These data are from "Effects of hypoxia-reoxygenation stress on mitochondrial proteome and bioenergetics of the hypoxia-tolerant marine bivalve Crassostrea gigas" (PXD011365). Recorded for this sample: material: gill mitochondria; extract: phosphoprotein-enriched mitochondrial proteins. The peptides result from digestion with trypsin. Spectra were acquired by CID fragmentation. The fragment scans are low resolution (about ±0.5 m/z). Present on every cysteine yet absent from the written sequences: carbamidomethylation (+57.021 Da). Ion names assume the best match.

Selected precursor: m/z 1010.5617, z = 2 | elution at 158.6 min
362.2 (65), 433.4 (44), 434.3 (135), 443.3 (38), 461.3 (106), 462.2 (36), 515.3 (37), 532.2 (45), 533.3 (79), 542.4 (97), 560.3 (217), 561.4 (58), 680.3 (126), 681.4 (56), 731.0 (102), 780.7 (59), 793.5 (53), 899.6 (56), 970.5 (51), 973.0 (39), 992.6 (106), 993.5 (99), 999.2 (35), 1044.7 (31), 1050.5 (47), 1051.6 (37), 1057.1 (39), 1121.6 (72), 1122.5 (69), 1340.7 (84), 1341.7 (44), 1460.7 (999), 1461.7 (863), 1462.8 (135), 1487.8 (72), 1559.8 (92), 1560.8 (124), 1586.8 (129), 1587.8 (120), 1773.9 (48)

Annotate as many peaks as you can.
434.3: y3+ +WTK, 533.3: y4+ +V, 680.3: y5+ +F, 793.5: y6+ +L, 1050.5: y8+ +QE, 1121.6: y9+ +A, 1460.7: y12+ +PEL, 731.0: y12++, 1559.8: y13+ +V, 780.7: y13++, 362.2: b3+ +TFL, 461.3: b4+ +V, 560.3: b5+ +V, 899.6: b8+ +PEL, 970.5: b9+ +A, 1340.7: b12+ +QEL, 1487.8: b13+ +F, 1586.8: b14+ +V, 515.3: y4-H2O+, 443.3: b4-H2O+, 542.4: b5-H2O+, 433.4: a4+, 532.2: a5+, 462.2: b4+ 13C, 681.4: y5+ 13C, 1051.6: y8+ 13C, 1341.7: b12+ 13C, 1461.7: y12+ 13C, 1587.8: b14+ 13C

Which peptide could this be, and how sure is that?
TFLVVPELAQELFVWTK, firm

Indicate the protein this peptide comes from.
Cytosolic purine 5'-nucleotidase (A0A8W8IQC2), residues 365 to 381; the same sequence is also encoded elsewhere (other genes: 1).

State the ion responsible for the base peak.
The ion y12+ accounts for m/z 1460.7: the last 12 residues (PELAQELFVWTK), charge 1+.

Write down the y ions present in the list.
y3, y4, y5, y6, y8, y9, y12 and y13.

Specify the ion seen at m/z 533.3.
It is y4+ at m/z 533.3: the last 4 residues (VWTK), charge 1+.